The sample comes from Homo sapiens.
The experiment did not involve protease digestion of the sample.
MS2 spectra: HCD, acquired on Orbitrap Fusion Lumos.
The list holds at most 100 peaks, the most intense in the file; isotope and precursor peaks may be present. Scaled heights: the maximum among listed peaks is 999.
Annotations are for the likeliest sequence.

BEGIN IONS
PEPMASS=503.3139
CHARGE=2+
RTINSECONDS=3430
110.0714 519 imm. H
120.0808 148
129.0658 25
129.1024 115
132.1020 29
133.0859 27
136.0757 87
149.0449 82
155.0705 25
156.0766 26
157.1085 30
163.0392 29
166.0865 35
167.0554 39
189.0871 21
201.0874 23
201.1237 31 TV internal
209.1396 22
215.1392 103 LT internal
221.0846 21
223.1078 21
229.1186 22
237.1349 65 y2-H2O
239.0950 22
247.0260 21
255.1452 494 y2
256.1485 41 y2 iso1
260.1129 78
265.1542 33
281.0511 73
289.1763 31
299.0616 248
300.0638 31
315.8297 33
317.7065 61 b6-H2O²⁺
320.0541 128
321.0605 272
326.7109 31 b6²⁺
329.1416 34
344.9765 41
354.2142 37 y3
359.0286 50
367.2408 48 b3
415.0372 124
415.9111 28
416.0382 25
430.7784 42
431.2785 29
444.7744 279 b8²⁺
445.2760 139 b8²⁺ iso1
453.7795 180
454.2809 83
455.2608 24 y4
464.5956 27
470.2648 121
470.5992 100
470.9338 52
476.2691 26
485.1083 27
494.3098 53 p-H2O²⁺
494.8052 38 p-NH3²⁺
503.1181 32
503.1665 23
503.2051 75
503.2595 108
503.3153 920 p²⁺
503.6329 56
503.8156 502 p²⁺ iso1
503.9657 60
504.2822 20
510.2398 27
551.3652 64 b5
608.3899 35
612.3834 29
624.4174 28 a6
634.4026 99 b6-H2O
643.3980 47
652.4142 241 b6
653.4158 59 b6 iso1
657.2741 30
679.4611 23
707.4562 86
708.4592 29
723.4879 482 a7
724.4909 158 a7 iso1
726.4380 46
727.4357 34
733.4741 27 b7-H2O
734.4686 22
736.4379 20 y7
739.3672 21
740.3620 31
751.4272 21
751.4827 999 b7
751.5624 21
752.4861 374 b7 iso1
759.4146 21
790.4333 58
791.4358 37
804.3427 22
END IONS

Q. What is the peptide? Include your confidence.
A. RLPALTVHV
Certainty: confident

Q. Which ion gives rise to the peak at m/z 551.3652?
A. Ion: b5. m/z: 551.3652. Corresponds to the first 5 residues (RLPAL), charge 1+.

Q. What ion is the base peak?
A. m/z 751.4827 corresponds to b7, i.e. the first 7 residues (RLPALTV), charge 1+.

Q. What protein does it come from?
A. Prosaposin (PSAP, P07602), residues 392 to 400.